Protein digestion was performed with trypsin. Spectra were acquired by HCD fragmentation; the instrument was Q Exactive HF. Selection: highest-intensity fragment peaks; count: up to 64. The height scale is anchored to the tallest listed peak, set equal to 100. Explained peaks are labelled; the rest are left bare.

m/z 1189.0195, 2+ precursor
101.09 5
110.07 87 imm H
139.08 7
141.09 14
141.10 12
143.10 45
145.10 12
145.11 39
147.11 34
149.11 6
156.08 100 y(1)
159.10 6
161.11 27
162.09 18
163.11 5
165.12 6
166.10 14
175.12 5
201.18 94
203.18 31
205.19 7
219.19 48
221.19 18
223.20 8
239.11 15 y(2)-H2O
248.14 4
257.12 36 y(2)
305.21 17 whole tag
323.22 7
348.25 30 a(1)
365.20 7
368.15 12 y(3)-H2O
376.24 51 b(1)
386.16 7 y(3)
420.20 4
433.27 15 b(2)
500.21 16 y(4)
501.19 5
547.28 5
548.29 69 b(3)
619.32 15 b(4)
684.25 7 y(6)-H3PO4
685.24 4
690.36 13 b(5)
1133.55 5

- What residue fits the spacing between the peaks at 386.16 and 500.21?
  Peak-to-peak difference 114.05; matches asparagine (N), residue mass 114.04.

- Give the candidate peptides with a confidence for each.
  (+304.21)-AGDAANK(+304.21)DEDS(+79.97)DNETH, probability 0.99

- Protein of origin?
  Proteasome subunit alpha type-3 (Prosalpha7, Q9V5C6), residues 238 to 253.